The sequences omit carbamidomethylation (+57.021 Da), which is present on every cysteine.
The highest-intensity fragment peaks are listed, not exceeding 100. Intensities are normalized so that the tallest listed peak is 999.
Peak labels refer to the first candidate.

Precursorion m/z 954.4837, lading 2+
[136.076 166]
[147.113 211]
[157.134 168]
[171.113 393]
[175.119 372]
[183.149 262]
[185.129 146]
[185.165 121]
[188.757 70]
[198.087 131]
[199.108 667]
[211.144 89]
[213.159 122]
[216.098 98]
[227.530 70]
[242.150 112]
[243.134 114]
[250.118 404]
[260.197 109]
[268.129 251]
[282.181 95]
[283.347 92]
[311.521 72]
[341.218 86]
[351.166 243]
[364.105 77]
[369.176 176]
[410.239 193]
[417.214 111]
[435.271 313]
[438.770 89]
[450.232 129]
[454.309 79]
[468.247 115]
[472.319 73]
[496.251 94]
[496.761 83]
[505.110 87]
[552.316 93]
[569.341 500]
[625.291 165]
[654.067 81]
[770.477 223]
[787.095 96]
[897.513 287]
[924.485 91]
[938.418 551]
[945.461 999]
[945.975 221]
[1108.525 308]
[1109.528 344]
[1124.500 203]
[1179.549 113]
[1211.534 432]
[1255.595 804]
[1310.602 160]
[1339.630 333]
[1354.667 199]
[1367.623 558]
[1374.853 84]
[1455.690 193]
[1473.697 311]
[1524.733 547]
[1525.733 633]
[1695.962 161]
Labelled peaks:
ion	m/z
y1+ +R	175.119
y4+ +AYS	496.251
y5+ +E	625.291
y8+ +PTD	938.418
y9+ +W	1124.500
y10+ +S	1211.534
y11+ +V	1310.602
y12+ +G	1367.623
b2+ +VI	213.159
b3+ +Q	341.218
b4-H2O+	410.239
a2+	185.165
imm. Y	136.076
Call: VIQSIGVSWPTDEAYSR (fairly confident)
Elemental formula: C85H130N22O28
Share of listed intensity explained: 22%
Backbone bonds with an ion: 10 of 16
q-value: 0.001
Precursor neutral mass: 1906.953 Da
Order not shown by the fragments: V1-I2, S4-I5, P10-D12, A14-S16

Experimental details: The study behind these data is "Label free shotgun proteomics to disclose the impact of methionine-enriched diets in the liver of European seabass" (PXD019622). The sample was taken from Dicentrarchus labrax. Sample details: material: liver; time: 85 days of feeding. Proteins were cut into peptides with trypsin. The instrument in this experiment was Q Exactive.